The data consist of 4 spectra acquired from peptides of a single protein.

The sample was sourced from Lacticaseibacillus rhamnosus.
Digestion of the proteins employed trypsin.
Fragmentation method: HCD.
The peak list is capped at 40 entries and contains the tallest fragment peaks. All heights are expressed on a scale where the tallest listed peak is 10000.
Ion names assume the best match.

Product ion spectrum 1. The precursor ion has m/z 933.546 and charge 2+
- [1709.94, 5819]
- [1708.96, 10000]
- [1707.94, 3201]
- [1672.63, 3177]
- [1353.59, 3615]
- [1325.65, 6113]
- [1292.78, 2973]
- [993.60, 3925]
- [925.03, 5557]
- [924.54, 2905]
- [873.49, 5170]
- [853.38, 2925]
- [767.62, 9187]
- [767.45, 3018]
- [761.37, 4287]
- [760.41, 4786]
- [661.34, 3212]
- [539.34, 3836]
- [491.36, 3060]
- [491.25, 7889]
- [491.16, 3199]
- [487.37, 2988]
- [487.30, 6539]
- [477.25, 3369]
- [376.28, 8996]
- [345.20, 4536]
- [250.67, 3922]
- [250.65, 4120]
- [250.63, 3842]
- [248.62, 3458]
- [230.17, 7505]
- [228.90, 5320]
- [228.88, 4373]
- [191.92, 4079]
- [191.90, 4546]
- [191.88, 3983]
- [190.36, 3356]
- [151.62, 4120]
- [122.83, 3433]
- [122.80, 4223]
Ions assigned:
ion	m/z
intact tag	230.17
b1	345.20
y1	376.28
y2	539.34
b5	661.34
b6	760.41
b7	873.49
parent-H2O++	924.54
parent-NH3++	925.03
y6	993.60
y9	1292.78
Best hit: [TMT6plex]-DASASVILNNLYK[TMT6plex] (very strong, 99%)

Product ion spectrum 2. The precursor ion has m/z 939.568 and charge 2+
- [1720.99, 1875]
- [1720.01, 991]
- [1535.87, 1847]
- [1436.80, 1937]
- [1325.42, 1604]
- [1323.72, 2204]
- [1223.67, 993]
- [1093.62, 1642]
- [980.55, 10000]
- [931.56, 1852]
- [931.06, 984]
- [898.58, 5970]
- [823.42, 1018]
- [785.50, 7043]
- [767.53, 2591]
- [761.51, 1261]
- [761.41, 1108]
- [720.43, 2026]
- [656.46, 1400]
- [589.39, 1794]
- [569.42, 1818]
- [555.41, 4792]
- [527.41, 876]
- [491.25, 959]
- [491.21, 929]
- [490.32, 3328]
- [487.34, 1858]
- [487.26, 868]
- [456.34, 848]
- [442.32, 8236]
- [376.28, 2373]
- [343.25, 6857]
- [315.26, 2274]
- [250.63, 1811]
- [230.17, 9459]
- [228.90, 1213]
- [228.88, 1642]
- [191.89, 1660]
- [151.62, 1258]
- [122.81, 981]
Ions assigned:
ion	m/z
intact tag	230.17
a1	315.26
b1	343.25
y1	376.28
b2	442.32
y2	490.32
a3	527.41
b3	555.41
y3	589.39
b4	656.46
y4	720.43
b5	785.50
b6	898.58
parent-NH3++	931.06
parent-NH3++ 13C	931.56
y6	980.55
y7	1093.62
y9	1323.72
y10	1436.80
y11	1535.87
Best hit: [TMT6plex]-IVITEIPYMVNK[TMT6plex] (very strong, 99%)

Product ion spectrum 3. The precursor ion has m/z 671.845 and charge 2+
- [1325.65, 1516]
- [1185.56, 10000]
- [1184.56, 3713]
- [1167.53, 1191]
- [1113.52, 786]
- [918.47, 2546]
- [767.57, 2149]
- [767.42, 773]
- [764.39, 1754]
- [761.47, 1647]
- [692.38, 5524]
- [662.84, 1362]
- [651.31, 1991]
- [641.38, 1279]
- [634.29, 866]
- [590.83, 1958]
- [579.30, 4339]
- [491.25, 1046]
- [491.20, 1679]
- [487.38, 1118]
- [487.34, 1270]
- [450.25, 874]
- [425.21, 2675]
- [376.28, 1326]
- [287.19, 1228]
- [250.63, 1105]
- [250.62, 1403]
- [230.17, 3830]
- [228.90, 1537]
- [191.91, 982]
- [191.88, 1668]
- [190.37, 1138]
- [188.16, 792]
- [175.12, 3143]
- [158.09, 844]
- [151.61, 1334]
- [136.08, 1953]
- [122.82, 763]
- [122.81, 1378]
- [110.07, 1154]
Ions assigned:
ion	m/z
imm(Y)	136.08
y1-NH3	158.09
y1	175.12
intact tag	230.17
b1	287.19
y3	425.21
b2	450.25
b3	579.30
y5-NH3	634.29
y5	651.31
parent-H2O++	662.84
b4	692.38
y6	764.39
b6	918.47
Best hit: [TMT6plex]-GYEIPEYSR (very strong, 99%)

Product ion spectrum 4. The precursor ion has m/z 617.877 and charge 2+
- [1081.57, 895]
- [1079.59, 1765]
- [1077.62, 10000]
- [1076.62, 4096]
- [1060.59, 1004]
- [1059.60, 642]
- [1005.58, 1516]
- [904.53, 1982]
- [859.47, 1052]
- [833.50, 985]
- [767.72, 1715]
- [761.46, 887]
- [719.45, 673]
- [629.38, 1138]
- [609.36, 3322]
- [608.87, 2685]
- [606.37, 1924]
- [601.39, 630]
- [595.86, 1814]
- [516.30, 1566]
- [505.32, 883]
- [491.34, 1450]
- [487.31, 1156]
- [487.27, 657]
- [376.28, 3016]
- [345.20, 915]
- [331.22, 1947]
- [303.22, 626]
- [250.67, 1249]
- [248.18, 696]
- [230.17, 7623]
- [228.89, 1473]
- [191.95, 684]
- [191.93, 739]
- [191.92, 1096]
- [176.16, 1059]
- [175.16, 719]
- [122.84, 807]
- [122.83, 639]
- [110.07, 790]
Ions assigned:
ion	m/z
intact tag	230.17
a1	303.22
b1	331.22
y1	376.28
y2-H2O	487.31
y2	505.32
b3	516.30
a4	601.39
y3	606.37
parent-H2O++	608.87
parent-NH3++	609.36
b4	629.38
y4	719.45
y5	833.50
b6	859.47
y6	904.53
Best hit: [TMT6plex]-TANITEK[TMT6plex] (very strong, 99%)

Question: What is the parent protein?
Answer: DNA gyrase subunit A (gyrA, A0AAX0K553).

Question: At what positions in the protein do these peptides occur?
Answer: IVITEIPYMVNK (259-270), DASASVILNNLYK (310-322), GYEIPEYSR (571-579), TANITEK (741-747).

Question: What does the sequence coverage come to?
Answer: Together they cover 41 out of 870 residues (5%).